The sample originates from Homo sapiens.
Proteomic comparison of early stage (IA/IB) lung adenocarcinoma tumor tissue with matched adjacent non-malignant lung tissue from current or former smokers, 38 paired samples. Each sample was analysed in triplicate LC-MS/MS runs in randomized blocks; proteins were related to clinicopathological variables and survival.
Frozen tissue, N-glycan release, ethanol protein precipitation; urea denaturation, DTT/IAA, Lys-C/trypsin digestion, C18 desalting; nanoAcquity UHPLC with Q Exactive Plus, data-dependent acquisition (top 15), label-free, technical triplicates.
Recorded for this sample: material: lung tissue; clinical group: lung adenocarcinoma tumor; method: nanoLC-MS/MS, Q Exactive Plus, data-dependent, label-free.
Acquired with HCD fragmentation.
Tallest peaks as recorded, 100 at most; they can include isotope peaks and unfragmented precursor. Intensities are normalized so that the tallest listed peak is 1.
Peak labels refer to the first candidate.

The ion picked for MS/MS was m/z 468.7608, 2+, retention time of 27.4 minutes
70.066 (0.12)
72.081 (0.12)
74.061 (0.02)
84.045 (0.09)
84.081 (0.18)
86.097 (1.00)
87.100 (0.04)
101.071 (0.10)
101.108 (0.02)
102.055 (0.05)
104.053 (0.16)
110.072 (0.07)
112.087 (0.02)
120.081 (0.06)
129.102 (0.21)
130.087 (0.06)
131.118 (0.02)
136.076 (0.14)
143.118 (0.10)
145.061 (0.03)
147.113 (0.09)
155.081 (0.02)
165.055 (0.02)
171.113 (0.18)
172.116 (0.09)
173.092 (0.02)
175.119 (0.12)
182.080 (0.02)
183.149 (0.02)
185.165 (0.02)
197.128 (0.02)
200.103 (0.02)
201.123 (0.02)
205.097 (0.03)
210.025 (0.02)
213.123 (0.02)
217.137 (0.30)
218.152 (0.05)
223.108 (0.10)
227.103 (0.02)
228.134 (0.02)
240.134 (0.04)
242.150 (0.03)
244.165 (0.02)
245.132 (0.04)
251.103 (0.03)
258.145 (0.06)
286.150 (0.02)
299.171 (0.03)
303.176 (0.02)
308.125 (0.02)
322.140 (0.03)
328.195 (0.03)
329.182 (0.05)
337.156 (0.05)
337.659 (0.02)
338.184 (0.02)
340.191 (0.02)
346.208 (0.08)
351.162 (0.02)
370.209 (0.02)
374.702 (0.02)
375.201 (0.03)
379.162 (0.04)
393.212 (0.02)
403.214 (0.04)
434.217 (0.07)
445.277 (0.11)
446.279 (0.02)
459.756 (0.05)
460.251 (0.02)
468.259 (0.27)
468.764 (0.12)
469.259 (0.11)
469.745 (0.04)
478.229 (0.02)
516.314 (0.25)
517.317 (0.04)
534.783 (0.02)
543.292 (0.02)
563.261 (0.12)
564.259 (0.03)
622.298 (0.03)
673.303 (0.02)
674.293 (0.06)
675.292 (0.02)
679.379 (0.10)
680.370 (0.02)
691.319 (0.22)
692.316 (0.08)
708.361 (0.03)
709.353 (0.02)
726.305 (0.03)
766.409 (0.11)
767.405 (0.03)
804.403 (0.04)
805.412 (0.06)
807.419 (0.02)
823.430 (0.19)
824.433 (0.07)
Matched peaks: 147.113: y1 | 218.152: y2 | 346.208: y3 | 445.277: y4 | 516.314: y5 | 679.379: y6 | 340.191: y6^2 | 766.409: y7 | 823.430: y8 | 171.113: b2 | 258.145: b3 | 129.102: y1-18 | 130.087: y1-17 | 201.123: y2-17 | 328.195: y3-18 | 329.182: y3-17 | 374.702: y7-18^2 | 403.214: y8-18^2 | 240.134: b3-18 | 143.118: a2 | 459.756: parent-18^2 | 460.251: parent-17^2 | 468.764: parent^2 | 145.061: internal-GS | 200.103: internal-QA | 223.108: internal-SY-28 | 228.134: internal-VQ | 251.103: internal-SY | 299.171: internal-AVQ | 308.125: internal-GSY | 322.140: internal-SYA | 370.209: internal-AVQA | 379.162: internal-GSYA | 72.081: imm(V) | 84.045: imm(Q-17) | 84.081: imm(K-17) | 86.097: imm(L/I) | 101.071: imm(Q) | 101.108: imm(K) | 136.076: imm(Y) | 87.100: imm(L/I) isotope | 446.279: y4 isotope | 517.317: y5 isotope | 824.433: y8 isotope
Leading candidate: LGSYAVQAK (99%)
Mods: none; Formula: C42H69N11O13; Monoisotopic mass: 935.5076 Da; Share of listed intensity explained: 59%; Cleavages seen: 8 of 8; Protein match: Ezrin (EZR, P15311); Position in protein: 125-133; Neutral mass: 935.507 Da
Probably co-isolated: MLQEMQR (2+, m/z 468.23): 175.119: y1 | 245.132: b2 | 303.176: y2 | 434.217: y3 | 563.261: y4 | 691.319: y5 | 804.403: y6